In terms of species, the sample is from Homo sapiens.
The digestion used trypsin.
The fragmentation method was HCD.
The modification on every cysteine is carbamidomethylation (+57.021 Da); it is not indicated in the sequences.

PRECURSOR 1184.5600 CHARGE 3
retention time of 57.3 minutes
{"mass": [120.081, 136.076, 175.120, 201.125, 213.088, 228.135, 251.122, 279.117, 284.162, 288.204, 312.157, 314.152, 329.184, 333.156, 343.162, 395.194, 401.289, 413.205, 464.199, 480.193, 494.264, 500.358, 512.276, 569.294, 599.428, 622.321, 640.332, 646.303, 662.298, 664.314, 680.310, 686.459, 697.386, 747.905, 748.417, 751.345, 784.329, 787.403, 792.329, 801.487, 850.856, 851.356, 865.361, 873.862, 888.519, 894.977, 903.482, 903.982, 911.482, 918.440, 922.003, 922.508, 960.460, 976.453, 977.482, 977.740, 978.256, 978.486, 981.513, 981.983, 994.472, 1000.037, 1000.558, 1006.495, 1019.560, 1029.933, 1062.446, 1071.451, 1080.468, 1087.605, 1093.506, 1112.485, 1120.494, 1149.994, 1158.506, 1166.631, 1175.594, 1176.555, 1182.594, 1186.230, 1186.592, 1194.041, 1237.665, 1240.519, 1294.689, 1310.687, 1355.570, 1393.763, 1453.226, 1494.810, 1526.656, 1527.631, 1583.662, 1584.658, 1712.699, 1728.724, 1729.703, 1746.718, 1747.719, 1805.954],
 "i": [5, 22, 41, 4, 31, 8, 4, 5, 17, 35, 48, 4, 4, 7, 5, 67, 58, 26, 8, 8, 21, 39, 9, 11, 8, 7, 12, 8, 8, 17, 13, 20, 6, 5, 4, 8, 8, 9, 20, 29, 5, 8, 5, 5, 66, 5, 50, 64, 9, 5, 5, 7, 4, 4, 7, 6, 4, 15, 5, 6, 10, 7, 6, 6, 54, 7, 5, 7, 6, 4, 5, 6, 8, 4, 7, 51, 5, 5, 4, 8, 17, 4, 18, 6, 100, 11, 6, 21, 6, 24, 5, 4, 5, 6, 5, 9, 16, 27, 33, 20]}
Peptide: MFGQSISGGIDM[+15.9949]DGNGYPDVTVGAFMSDSVVLLR (firm, 98%)
Formula: C153H239N39O52S3; Calculated monoisotopic mass: 3550.6418 Da; Cleavages seen: 22 of 33; Source protein: Integrin alpha-9 (ITGA9, Q13797); Precursor neutral mass: 3550.658 Da
What each peak is:
m/z 120.08: imm. F
m/z 136.08: imm. Y
m/z 175.12: y1
m/z 201.13: internal SI
m/z 213.09: internal PD
m/z 228.14: internal GGI
m/z 251.12: a2
m/z 279.12: b2
m/z 288.20: y2
m/z 312.16: internal PDV
m/z 329.18: internal QSI
m/z 333.16: internal FGQ
m/z 343.16: internal GGID
m/z 401.29: y3
m/z 413.21: internal PDVT
m/z 464.20: b4
m/z 500.36: y4
m/z 512.28: internal PDVTV
m/z 569.29: internal PDVTVG
m/z 599.43: y5
m/z 646.30: b6-H2O
m/z 664.31: b6
m/z 686.46: y6
m/z 697.39: y13++
m/z 747.91: y14++
m/z 751.35: b7
m/z 801.49: y7
m/z 888.52: y8
m/z 894.98: y17-NH3++
m/z 903.48: y17++
m/z 903.98: y17++ iso1
m/z 960.46: b10-H2O
m/z 1019.56: y9
m/z 1093.51: b11
m/z 1166.63: y10
m/z 1237.67: y11
m/z 1294.69: y12
m/z 1355.57: b13
m/z 1393.76: y13
m/z 1494.81: y14
m/z 1583.66: b16
m/z 1584.66: b16 iso1
m/z 1729.70: b17-NH3
m/z 1746.72: b17
m/z 1747.72: b17 iso1
m/z 1805.95: y17